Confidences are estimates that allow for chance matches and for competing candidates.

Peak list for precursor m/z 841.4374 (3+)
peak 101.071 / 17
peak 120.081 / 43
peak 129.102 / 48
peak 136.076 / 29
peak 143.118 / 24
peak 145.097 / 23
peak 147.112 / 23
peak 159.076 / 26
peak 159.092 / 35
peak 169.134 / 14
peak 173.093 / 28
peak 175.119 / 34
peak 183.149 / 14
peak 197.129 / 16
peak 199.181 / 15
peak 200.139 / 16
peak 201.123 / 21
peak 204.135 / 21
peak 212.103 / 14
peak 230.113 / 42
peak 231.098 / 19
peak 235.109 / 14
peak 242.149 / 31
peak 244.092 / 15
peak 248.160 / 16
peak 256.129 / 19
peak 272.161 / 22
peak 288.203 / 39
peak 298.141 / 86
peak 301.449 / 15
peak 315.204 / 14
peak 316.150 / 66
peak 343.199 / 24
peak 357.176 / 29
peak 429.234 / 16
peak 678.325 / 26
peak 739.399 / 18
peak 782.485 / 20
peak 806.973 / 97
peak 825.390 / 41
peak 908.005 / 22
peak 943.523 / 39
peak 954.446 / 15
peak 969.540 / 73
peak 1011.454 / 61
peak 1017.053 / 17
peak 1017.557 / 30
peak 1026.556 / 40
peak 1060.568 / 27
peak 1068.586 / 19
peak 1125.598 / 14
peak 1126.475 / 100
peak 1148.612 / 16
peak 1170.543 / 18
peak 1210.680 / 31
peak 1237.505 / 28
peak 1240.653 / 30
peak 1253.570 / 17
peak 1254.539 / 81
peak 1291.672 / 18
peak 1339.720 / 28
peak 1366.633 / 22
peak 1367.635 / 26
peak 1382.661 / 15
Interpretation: TATESFASDPILYRPVAVALD[Carbamidomethyl]TK
Confidence: very low, 30%
Lower-ranked matches: none found
Annotation:
120.081,immonium F
129.102,y1-H2O
136.076,immonium Y
145.097,a2
147.112,y1
173.093,b2
242.149,internal AVA
248.160,y2
256.129,b3-H2O
343.199,y6-H2O(2+)
357.176,internal ALD[Carbamidomethyl]
806.973,y14(2+)
908.005,y16(2+)
943.523,y17(2+)
1017.053,y18(2+)
1017.557,y18(2+)+i
1060.568,y19(2+)

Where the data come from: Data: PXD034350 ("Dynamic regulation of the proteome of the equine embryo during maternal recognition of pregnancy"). The sample was obtained from Equus caballus. Sample conditions: material: embryo (conceptus). Cleaved with trypsin. Note that the data were acquired on Q Exactive HF with HCD fragmentation.